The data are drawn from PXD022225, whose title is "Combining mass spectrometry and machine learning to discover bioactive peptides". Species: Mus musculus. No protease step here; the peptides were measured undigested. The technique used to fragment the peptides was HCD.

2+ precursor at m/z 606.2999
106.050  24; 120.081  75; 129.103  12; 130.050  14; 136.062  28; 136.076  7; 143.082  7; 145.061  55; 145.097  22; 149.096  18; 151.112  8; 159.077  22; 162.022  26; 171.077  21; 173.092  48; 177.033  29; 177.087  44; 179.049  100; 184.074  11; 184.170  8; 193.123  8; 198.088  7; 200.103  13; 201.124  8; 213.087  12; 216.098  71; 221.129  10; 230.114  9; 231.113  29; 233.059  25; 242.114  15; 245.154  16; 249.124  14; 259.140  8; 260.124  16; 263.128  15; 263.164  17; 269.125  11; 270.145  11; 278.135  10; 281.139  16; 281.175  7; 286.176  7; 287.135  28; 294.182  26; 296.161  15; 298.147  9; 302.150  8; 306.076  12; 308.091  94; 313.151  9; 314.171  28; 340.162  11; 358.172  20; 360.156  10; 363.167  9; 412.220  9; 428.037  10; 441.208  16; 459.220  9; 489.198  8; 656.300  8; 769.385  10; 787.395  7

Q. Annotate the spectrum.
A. 106.05 [y1 +S]; 177.09 [y2 +A]; 278.14 [y3 +T]; 145.06 [b2 +SG]; 216.10 [b3 +A]; 287.14 [b4 +A]; 358.17 [b5 +A]; 459.22 [b6 +T]; 787.40 [b9 +QSL]; 159.08 [y2-H2O]; 260.12 [y3-H2O]; 198.09 [b3-H2O]; 269.13 [b4-H2O]; 340.16 [b5-H2O]; 441.21 [b6-H2O]; 656.30 [b8-H2O]; 769.39 [b9-H2O]; 259.14 [a4]; 200.10 [int(GAA)]; 120.08 [imm F]

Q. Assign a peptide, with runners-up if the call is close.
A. SGAAATQSLFTAS (prob. 99%)

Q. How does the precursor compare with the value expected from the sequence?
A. Calculated m/z: 606.2988; error: +1.9 ppm.

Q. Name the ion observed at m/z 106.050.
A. What appears at m/z 106.050 is y1, namely the last residue (S), charge 1+.